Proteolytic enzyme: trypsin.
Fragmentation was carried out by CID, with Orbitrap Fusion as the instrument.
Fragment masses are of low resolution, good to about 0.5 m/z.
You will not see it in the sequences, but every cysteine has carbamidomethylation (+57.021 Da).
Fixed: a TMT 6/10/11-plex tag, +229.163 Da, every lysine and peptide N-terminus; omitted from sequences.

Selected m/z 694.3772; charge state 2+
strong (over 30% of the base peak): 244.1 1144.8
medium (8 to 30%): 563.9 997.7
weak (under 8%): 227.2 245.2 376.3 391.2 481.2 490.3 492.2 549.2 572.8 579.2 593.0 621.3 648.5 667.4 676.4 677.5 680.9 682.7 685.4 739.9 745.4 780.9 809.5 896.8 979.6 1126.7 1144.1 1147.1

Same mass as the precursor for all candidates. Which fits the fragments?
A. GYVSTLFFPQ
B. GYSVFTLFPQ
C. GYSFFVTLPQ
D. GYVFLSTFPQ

It is D, GYVFLSTFPQ.

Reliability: 99%
Marked peaks:
244.1: y2
391.2: y3
492.2: y4
579.2: y5
809.5: b5
997.7: b7
1144.8: b8
979.6: b7-H2O
1126.7: b8-H2O
685.4: prec-H2O++